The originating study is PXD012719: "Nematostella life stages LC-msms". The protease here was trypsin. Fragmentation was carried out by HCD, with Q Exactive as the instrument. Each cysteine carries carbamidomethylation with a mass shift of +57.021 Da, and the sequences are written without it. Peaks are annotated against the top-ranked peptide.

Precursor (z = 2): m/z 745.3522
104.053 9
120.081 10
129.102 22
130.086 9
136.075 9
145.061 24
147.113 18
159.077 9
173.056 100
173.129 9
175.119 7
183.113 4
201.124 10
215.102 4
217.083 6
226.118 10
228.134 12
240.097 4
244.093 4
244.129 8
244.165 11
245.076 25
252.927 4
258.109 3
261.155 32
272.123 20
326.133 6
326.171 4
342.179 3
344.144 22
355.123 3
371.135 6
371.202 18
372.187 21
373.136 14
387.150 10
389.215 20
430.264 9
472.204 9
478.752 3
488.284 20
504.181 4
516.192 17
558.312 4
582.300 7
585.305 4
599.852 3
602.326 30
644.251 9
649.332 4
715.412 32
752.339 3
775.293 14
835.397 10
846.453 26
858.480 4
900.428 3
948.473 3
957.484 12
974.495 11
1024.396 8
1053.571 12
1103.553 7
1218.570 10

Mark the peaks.
- immonium M, 104.053
- y1-H2O+, 129.102
- y1-NH3+, 130.086
- a1+, 145.061
- y1+, 147.113
- b1+, 173.056
- int(VD), 215.102
- int(DE-CO), 217.083
- int(LN), 228.134
- int(EQ-H2O), 240.097
- a2+, 244.129
- int(DE), 245.076
- int(EQ), 258.109
- y2+, 261.155
- b2+, 272.123
- int(VDE-H2O), 326.133
- int(NVQ), 342.179
- int(VDE), 344.144
- int(DEQ-H2O), 355.123
- y3-H2O+, 371.202
- y3-NH3+, 372.187
- int(DEQ), 373.136
- b3+, 387.150
- y3+, 389.215
- int(VDEQ), 472.204
- y4+, 488.284
- b4+, 516.192
- y5-NH3+, 585.305
- y5+, 602.326
- b5+, 644.251
- y6+, 715.412
- b6+, 775.293
- y7+, 846.453
- y8-NH3+, 957.484
- y8+, 974.495
- y9+, 1103.553
- y10+, 1218.570

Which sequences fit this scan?
[+43.0058]-EVDEQMLNVQNK (90%)

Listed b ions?
b1, b2, b3, b4, b5 and b6.

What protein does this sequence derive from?
Tubulin beta chain (NEMVEDRAFT_v1g245773, A7SJX9), residues 325 to 336; the same sequence is also encoded elsewhere (other genes: 3).